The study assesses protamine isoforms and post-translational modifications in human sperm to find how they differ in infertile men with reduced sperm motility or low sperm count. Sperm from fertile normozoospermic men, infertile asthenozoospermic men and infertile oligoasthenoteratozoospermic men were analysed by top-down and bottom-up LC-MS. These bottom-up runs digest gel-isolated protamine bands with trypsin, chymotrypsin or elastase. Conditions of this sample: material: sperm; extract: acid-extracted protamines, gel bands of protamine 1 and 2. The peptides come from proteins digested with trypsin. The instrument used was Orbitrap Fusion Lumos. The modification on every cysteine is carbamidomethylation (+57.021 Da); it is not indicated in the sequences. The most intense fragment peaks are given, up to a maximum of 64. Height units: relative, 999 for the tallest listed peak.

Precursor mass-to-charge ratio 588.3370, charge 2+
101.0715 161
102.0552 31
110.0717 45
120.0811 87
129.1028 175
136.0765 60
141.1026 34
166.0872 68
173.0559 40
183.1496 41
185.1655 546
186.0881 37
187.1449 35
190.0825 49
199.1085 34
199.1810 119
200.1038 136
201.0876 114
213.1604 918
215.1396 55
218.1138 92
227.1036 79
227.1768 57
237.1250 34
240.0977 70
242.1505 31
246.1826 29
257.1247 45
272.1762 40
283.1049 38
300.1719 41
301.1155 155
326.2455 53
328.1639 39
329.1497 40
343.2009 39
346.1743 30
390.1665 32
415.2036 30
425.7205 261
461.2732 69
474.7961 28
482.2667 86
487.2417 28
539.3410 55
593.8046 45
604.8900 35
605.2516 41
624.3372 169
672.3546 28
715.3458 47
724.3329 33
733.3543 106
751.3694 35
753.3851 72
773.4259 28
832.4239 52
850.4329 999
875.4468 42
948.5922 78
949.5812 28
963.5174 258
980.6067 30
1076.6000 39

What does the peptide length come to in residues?
It contains 11 residues.

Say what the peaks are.
246.1826	y2+
461.2732	y5+
624.3372	y6+
753.3851	y7+
850.4329	y8+
425.7205	y8++
963.5174	y9+
482.2667	y9++
1076.6000	y10+
213.1604	b2+
326.2455	b3+
832.4239	y8-H2O+
185.1655	a2+
199.1085	internal PE-CO
199.1810	internal LL-CO
227.1036	internal PE
227.1768	internal LL
390.1665	internal PEY
102.0552	immonium E
136.0765	immonium Y

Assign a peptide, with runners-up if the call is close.
  VLLPEYGGTKV | very strong

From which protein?
10 kDa heat shock protein, mitochondrial (HSPE1, P61604), residues 71 to 81.

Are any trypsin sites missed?
The missed-cleavage count is 1, with no cut after K10.

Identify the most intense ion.
The annotation at m/z 850.4329 is y8+, which stands for the last 8 residues (PEYGGTKV), charge 1+.

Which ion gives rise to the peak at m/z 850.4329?
m/z 850.4329 corresponds to y8+, i.e. the last 8 residues (PEYGGTKV), charge 1+.